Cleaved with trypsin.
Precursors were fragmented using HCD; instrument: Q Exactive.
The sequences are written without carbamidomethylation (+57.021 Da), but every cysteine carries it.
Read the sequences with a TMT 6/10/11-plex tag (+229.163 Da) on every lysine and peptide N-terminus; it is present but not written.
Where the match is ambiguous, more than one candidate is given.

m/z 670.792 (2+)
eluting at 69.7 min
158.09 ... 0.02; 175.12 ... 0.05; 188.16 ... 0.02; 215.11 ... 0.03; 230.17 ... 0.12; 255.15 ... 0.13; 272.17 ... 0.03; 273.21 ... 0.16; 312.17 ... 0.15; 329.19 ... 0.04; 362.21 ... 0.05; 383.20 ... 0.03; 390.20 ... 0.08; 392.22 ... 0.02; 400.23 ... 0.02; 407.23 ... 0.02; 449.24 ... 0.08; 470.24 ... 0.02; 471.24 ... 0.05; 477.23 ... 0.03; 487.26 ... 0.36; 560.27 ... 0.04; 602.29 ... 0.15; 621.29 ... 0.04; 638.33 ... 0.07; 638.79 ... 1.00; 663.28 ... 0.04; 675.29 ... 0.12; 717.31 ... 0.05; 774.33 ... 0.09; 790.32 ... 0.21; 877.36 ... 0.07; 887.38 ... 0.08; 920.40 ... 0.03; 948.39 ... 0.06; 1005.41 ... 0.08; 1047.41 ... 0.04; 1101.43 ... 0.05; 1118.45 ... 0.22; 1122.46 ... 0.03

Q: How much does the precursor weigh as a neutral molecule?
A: Subtract 1.00728 from the m/z and multiply the result by 2: 1339.569 Da.

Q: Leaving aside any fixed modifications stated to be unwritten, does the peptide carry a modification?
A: Yes, this peptide has oxidation on M3.

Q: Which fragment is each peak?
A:
mz,ion
175.12,y1 +R
272.17,y2 +P
329.19,y3 +G
400.23,y4 +A
487.26,y5 +S
602.29,y6 +D
717.31,y7 +D
390.20,b1 +C
477.23,b2 +S
158.09,y1-NH3
255.15,y2-NH3
312.17,y3-NH3
383.20,y4-NH3
470.24,y5-NH3
887.38,y9-CH4SO
560.27,b3-CH4SO
675.29,b4-CH4SO
790.32,b5-CH4SO
877.36,b6-CH4SO
948.39,b7-CH4SO
1005.41,b8-CH4SO
362.21,a1
449.24,a2
638.79,precursor-CH4SO^2+
230.17,whole tag

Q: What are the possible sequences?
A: CSM[+15.9949]DDSAGPR (0.99)

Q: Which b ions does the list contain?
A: b1 and b2.

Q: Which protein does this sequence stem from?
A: Pulmonary surfactant-associated protein B (SFTPB, P07988), residues 277 to 286.

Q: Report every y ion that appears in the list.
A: y1, y2, y3, y4, y5, y6 and y7.